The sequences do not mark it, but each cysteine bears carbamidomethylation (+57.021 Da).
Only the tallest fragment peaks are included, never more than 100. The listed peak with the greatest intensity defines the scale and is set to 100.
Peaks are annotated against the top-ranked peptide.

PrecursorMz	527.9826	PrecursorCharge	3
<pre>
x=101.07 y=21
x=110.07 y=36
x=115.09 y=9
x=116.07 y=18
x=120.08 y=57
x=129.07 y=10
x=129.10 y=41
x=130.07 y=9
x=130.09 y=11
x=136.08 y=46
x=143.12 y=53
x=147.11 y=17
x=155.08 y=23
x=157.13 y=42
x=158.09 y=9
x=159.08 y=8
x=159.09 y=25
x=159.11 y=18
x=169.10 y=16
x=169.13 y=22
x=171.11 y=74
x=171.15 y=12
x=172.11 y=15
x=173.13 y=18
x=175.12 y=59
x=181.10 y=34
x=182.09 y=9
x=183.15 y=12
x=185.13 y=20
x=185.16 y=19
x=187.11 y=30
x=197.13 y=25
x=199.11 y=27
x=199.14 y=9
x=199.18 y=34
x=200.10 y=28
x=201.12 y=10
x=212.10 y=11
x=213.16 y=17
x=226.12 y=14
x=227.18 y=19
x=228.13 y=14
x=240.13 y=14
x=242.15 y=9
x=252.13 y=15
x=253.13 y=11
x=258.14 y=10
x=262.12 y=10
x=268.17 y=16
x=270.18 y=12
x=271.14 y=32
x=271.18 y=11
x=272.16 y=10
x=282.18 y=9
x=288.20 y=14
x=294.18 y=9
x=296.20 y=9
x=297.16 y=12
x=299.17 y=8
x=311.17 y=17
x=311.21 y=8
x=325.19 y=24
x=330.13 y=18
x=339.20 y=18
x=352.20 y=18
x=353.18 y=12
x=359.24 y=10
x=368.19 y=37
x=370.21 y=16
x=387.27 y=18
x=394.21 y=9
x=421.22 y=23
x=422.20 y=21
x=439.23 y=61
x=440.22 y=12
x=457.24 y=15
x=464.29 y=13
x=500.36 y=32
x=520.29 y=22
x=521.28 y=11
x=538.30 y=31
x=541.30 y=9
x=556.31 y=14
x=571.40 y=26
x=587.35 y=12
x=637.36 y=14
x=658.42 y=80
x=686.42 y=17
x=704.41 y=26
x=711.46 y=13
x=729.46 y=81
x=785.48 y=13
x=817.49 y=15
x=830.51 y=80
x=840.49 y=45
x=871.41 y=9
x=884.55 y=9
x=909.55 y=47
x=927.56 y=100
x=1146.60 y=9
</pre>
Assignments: 175.12 y1 +R | 288.20 y2 +I | 387.27 y3 +V | 500.36 y4 +L | 571.40 y5 +A | 658.42 y6 +S | 729.46 y7 +A | 830.51 y8 +T | 927.56 y9 +P | 464.29 y9^2+ | 200.10 b2 +QA | 271.14 b3 +A | 370.21 b4 +V | 457.24 b5 +S | 556.31 b6 +V | 158.09 y1-NH3 | 271.18 y2-NH3 | 909.55 y9-H2O | 182.09 b2-H2O | 253.13 b3-H2O | 352.20 b4-H2O | 353.18 b4-NH3 | 439.23 b5-H2O | 538.30 b6-H2O | 637.36 b7-H2O | 101.07 a1 | 172.11 a2 | 240.13 int. AVS-H2O | 242.15 int. AAV | 258.14 int. AVS | 272.16 int. SAL | 296.20 int. VVP | 541.30 int. PTASAL
Proposed sequence: QAAVSVVPTASALVIR
Confidence: 99%
Modified residues: none | Molecular formula: C70H124N20O21 | Calculated mass: 1580.9250 Da | Precursor mass error: +0.6 ppm | Bonds covered: 14 of 15 | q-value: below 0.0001 | Species: Neurospora crassa | Precursor neutral mass: 1580.926 Da | Residues whose order the peaks leave open: Q1-A2

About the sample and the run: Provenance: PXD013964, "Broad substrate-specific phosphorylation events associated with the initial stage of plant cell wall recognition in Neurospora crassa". Sample: Neurospora crassa. Sample details: strain: FGSC 2489; genotype: wild type; medium: Vogel's salts, pre-grown on 2% sucrose; treatment: D-galacturonic acid + L-rhamnose; dose: 1 mM each; time: 2 minute. Cleaved with trypsin. Mass spectrometer used: Q Exactive.